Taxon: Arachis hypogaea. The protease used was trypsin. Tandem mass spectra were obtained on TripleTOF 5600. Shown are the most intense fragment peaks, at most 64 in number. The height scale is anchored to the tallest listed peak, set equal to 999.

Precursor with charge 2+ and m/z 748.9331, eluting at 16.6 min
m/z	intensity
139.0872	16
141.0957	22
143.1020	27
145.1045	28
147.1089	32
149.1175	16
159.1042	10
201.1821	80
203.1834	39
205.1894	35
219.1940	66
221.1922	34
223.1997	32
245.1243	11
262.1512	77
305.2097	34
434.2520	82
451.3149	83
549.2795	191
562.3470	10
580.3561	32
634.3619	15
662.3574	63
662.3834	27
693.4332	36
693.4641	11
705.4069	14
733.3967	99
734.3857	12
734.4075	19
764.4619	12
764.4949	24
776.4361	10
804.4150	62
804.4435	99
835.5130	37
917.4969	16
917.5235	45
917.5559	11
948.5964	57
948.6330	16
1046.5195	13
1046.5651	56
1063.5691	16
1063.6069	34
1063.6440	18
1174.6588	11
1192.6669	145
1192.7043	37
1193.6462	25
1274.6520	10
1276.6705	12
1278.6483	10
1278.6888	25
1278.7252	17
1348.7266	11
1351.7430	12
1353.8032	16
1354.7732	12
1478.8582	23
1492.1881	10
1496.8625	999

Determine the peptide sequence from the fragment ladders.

The neutral mass calculated from the precursor m/z 748.9331 and charge 2+ is 1495.852 Da.

y series, read from the C-terminus, beginning at water plus a proton (19.018):
y1 451.3149: +432.2971 = K(+304.21)
y2 580.3561: +129.0412 = E
y3 693.4332: +113.0771 = L/I
y5 835.5130: +142.0798 = a mass that would fit A + A
y6 948.5964: +113.0834 = L/I
From: last y ion; to: whole peptide (MH+); difference: 548.26 = a gap consistent with D + E, after taking off the terminal +304.21

Beginning at a proton (1.007), read the b ions from the N-terminus:
b1 434.2520: +433.2447 = E with the terminal +304.21
b2 549.2795: +115.0275 = D
b3 662.3574: +113.0779 = L/I
b4 733.3967: +71.0393 = A
b5 804.4435: +71.0468 = A
b6 917.5235: +113.0800 = L/I
b7 1046.5651: +129.0416 = E
Whole peptide (MH+, less water) minus the last b ion: 432.28 = K(+304.21)

The match is the peptide (+304.21)-EDLAALEK(+304.21). Its calculated mass is 1495.871 Da. The ladders do not distinguish L from I.

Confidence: 99%
Fragment matches: 305.21 = intact tag | 434.25 = b1 | 451.31 = y1 | 549.28 = b2 | 562.35 = y2-H2O | 580.36 = y2 | 634.36 = a3 | 662.36 = b3 | 693.43 = y3 | 705.41 = a4 | 733.40 = b4 | 764.49 = y4 | 776.44 = a5 | 804.44 = b5 | 835.51 = y5 | 917.52 = b6 | 948.60 = y6 | 1046.57 = b7 | 1063.64 = y7 | 1496.86 = parent